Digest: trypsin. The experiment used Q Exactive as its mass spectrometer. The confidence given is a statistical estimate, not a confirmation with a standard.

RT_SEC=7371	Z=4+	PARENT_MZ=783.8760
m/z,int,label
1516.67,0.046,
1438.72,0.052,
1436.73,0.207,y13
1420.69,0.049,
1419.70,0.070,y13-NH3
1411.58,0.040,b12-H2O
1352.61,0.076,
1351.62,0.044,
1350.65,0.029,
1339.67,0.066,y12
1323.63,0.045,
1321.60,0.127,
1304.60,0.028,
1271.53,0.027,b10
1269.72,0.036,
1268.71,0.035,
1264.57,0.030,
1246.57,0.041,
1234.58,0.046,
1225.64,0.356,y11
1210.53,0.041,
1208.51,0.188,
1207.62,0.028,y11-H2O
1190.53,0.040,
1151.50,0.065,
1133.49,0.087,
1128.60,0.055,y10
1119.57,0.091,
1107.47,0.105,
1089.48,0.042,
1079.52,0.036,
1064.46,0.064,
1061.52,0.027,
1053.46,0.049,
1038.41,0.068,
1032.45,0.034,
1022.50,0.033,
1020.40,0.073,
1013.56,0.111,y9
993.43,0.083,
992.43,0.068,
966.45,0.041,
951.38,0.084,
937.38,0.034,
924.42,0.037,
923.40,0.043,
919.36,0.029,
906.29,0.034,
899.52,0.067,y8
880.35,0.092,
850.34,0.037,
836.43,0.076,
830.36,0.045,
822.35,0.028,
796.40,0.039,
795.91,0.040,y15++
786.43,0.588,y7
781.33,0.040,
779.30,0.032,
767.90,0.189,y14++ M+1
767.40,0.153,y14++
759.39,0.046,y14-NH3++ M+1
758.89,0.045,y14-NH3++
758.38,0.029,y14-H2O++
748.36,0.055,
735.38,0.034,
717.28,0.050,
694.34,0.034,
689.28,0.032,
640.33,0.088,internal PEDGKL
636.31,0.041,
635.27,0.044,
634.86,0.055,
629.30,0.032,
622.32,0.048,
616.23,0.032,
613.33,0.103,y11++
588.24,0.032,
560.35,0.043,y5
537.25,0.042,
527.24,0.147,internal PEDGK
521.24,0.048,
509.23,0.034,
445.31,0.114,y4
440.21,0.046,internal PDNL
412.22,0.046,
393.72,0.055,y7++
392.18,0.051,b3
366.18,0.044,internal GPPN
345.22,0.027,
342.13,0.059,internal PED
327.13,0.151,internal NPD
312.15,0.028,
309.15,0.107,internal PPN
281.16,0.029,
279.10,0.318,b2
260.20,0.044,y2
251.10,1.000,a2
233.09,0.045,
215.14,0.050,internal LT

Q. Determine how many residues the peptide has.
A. 28 residues.

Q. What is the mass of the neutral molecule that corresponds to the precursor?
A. 3131.475 Da, obtained as 4 × (m/z − 1.00728).

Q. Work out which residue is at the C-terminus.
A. K, that is, lysine.

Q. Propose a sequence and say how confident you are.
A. DYLTDFSEHYASLGPPNPDNLPEDGKLK
Probability correct: 0.99

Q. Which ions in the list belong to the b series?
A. b2, b3 and b10.